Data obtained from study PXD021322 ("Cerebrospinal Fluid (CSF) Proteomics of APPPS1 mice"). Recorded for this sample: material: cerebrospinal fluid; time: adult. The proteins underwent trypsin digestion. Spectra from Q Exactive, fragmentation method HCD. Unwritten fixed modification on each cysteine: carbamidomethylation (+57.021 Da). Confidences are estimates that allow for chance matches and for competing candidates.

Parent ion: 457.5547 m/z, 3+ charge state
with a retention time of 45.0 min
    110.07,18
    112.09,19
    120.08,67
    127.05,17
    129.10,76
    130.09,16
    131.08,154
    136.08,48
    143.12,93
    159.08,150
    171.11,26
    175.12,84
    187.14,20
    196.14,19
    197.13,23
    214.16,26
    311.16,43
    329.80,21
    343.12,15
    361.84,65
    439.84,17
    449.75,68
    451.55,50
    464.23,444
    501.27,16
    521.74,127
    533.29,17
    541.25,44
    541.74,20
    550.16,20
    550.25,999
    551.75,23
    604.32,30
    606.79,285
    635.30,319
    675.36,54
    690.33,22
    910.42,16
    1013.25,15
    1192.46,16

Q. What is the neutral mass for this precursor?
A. The m/z less the proton mass (1.00728), all multiplied by 3, is 1369.642 Da.

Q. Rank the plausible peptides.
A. TGIGN[+0.9840]GYRGTMSR (prob. 99%)

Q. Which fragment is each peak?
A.
| m/z | ion |
|---|---|
| 550.25 | y10^2 |
| 464.23 | y8^2 |
| 635.30 | y12^2 |
| 606.79 | y11^2 |
| 131.08 | a2 |
| 159.08 | b2 |
| 521.74 | y9^2 |
| 143.12 | internal GI-CO |
| 175.12 | y1 |
| 451.55 | parent-H2O^3 |
| 136.08 | imm Y |
| 541.25 | y10-H2O^2 |
| 171.11 | internal GI |
| 690.33 | y6-NH3 |
| 541.74 | y10-NH3^2 |
| 112.09 | imm R-NH3 |
| 910.42 | y8-NH3 |

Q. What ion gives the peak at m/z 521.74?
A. The ion y9^2 gives the peak at m/z 521.74; it corresponds to the last 9 residues (NGYRGTMSR), charge 2+.